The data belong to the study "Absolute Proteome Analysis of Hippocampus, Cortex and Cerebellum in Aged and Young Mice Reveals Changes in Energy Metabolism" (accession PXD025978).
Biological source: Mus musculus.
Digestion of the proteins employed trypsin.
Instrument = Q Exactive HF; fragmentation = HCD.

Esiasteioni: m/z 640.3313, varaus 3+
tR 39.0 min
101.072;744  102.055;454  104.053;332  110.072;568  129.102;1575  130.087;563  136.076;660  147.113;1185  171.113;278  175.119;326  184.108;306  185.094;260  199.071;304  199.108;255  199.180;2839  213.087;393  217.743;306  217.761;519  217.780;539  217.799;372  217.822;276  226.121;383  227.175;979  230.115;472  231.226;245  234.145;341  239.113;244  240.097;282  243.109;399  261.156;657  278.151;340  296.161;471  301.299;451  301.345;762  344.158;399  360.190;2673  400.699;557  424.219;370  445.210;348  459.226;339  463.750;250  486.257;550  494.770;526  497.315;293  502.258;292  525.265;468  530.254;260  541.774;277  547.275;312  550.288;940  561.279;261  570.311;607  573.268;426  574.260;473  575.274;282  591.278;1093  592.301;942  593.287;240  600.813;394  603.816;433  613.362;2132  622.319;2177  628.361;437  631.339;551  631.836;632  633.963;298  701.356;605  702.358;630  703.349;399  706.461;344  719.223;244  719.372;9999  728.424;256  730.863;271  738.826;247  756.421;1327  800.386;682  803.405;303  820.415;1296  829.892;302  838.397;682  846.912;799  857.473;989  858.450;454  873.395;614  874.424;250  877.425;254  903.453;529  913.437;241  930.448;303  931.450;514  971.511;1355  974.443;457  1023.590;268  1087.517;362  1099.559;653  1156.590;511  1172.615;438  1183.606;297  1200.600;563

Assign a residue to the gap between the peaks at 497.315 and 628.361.
Here the gap is 131.046, a match for methionine (M) with its residue mass of 131.040.

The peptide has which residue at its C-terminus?
Lysine (K)

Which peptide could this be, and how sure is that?
ILNRMQTNQTPPTYNK
Probability: 0.99

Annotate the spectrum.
{"719.372": "y6", "199.180": "a2", "360.190": "y6²⁺", "622.319": "y5", "129.102": "y1-H2O", "971.511": "b8", "756.421": "b6", "820.415": "y7", "147.113": "y1", "857.473": "b7", "227.175": "b2", "592.301": "b10-NH3²⁺", "550.288": "b9²⁺", "846.912": "y14²⁺", "101.072": "immonium Q", "838.397": "y14-NH3²⁺", "136.076": "immonium Y", "261.156": "y2", "1099.559": "b9", "701.356": "y6-H2O", "130.087": "y1-NH3", "1200.600": "b10", "486.257": "b8²⁺", "903.453": "y15²⁺", "931.450": "y8-NH3", "230.115": "internal-QT", "296.161": "internal-TPP", "525.265": "y4", "1172.615": "a10", "628.361": "b5", "573.268": "internal-PPTYN", "243.109": "internal-NQ", "344.158": "internal-QTN", "600.813": "b10²⁺", "424.219": "y3", "278.151": "internal-TPP-H2O", "459.226": "internal-PPTY", "104.053": "immonium M", "497.315": "b4", "171.113": "internal-TP-CO", "541.774": "b9-NH3²⁺", "728.424": "a6", "199.108": "internal-TP"}

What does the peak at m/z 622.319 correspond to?
It is y5 at m/z 622.319: the last 5 residues (PTYNK), charge 1+.

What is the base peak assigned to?
Ion y6 is the peak at m/z 719.372: the last 6 residues (PPTYNK), charge 1+.

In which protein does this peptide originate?
V-type proton ATPase 116 kDa subunit a 1 (Atp6v0a1, Q9Z1G4), residues 358 to 373.